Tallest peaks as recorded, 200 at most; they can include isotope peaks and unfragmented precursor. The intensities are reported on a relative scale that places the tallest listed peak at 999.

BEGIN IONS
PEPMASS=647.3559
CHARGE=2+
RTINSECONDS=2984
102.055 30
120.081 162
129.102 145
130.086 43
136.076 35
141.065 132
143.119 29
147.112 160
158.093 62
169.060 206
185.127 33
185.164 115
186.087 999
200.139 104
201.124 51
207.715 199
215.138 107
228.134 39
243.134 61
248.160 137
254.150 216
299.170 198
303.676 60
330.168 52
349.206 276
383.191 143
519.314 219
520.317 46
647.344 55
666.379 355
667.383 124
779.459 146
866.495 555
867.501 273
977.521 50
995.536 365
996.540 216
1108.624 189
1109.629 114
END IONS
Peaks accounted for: 102.055 immonium E | 120.081 immonium F | 129.102 y1-H2O | 130.086 y1-NH3 | 147.112 y1 | 158.093 a2 | 169.060 b2-NH3 | 186.087 b2 | 200.139 NL-CO internal | 201.124 SL internal | 215.138 LT internal | 228.134 NL internal | 243.134 LE internal | 248.160 y2 | 299.170 b3 | 330.168 LES internal | 349.206 y3 | 519.314 y5 | 520.317 y5 13C | 666.379 y6 | 667.383 y6 13C | 779.459 y7 | 866.495 y8 | 867.501 y8 13C | 977.521 y9-H2O | 995.536 y9 | 996.540 y9 13C | 1108.624 y10 | 1109.629 y10 13C
Proposed peptide: ANLESLFGLTTK
Conf.: 0.99
Monoisotopic mass: 1292.6976 Da
Precursor error: -0.3 ppm
Matched intensity: 84%
Cleavages seen: 9 of 11
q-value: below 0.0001
Order taken from the database: A1-N2, G8-L9

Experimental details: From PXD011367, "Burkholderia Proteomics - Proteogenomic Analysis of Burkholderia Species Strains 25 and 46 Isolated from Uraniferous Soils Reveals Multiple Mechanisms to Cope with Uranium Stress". Derived from Burkholderia sp. H5.7(2011). Experimental condition: strain: SRS-46; genome: SAMN08567954; material: cells; treatment: uranyl nitrate; dose: 1000 µM uranium; time: 1 day; medium: 4 M medium with 0.04% yeast extract. The peptides come from proteins digested with trypsin. Measurements were performed with Q Exactive as the instrument.